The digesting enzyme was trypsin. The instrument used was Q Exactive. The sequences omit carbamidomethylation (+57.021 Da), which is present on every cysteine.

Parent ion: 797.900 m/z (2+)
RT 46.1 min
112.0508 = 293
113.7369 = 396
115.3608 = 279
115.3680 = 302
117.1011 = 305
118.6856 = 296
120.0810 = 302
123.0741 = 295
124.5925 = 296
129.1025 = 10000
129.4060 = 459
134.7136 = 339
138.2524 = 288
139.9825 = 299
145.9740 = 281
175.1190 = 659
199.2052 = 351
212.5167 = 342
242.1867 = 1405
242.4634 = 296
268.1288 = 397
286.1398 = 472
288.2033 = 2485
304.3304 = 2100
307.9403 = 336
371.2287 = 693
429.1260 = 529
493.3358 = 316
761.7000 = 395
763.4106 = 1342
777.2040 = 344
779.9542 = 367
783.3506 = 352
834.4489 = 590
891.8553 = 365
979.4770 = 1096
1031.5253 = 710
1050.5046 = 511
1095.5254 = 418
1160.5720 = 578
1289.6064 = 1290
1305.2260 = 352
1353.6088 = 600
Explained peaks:
* 175.1190 = y1+ +R
* 288.2033 = y2+ +I
* 763.4106 = y6+
* 834.4489 = y7+ +A
* 1095.5254 = y9+ +NM[Oxidation]
* 1353.6088 = y11+ +EE
* 242.1867 = b2+ +IK
* 371.2287 = b3+ +E
* 1031.5253 = y9-CH4SO+
* 1160.5720 = y10-CH4SO+
* 1289.6064 = y11-CH4SO+
* 120.0810 = imm. F
Top candidate: IKEENM[Oxidation]AFQAEIR - almost certain
Chemical formula: C68H111N19O23S
Calculated mass: 1593.7821 Da
Bond coverage: 7 of 12
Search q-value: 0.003
Stretches of unproven order: I1-K2, N5-M6, F8-E11